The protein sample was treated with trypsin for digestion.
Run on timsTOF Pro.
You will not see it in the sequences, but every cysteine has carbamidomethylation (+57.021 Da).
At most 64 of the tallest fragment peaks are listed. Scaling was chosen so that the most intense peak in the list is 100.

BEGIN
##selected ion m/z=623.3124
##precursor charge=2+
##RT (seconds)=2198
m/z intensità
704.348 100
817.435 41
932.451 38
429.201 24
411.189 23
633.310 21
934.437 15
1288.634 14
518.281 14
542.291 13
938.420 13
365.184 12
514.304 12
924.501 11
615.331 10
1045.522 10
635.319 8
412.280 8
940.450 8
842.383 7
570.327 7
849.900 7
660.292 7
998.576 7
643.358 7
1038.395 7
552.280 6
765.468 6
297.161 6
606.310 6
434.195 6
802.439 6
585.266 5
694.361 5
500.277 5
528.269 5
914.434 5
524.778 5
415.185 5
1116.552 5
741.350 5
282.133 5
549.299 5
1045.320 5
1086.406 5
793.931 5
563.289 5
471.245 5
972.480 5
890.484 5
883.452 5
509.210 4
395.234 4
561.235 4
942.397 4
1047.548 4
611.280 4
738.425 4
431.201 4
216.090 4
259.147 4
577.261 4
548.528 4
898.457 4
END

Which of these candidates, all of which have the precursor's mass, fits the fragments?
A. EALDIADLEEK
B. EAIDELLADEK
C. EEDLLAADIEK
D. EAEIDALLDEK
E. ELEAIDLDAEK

Selected: A, EALDIADLEEK. Tally of matched b and y ions: 8 for A, 4 for B, 0 for C, 1 for D and 0 for E.

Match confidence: confident
Fragment assignments:
ion	m/z
y(6)	704.348
y(7)	817.435
y(8)	932.451
b(4)	429.201
b(4)-H2O	411.189
y(5)	633.310
y(4)	518.281
b(5)	542.291
y(9)	1045.522
y(4)-H2O	500.277
y(8)-H2O	914.434
int DIAD	415.185